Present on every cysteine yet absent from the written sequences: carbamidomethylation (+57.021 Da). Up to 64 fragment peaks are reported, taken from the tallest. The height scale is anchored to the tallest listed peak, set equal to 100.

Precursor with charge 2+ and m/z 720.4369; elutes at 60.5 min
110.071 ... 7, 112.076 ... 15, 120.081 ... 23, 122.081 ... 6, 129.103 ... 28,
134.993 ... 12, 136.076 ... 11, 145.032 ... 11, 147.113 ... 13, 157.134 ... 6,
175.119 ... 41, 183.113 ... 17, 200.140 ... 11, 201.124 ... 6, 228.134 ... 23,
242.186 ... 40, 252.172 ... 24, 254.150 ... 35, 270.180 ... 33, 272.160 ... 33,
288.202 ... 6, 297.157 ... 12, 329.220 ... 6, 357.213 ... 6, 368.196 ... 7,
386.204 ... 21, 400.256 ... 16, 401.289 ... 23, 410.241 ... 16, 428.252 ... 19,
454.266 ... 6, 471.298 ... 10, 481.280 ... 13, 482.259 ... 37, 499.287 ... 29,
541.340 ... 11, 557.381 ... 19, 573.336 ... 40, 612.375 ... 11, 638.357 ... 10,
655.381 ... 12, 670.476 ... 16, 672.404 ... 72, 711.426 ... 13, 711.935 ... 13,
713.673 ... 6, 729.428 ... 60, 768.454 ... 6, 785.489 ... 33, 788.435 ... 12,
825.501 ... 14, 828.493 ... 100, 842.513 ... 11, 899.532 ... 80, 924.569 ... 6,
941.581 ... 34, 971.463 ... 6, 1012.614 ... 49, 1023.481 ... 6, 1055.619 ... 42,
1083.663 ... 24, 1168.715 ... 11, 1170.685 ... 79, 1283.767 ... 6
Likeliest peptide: RISALNIVGDLLR
Confidence: high, 99%
Could also be: none found
Chemical formula: C63H114N20O18
Calculated monoisotopic mass: 1438.8620 Da
Precursor mass error: -1.9 ppm
Observed mass: 1438.859 Da
Residues whose order the peaks leave open: none
Assignments: 175.119: y1, 254.150: internal-ISA-H2O, 270.180: internal-IVG, 272.160: internal-ISA, 288.202: y2, 386.204: internal-SALN, 401.289: y3, 499.287: y4-NH3, 541.340: b5, 573.336: y5, 638.357: b6-NH3, 672.404: y6, 711.426: p-H2O²⁺, 768.454: y7-NH3, 785.489: y7, 899.532: y8, 924.569: b9, 1012.614: y9, 1083.663: y10, 1170.685: y11, 1283.767: y12

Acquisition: The origin of the sample is Homo sapiens. The fragmentation method was HCD.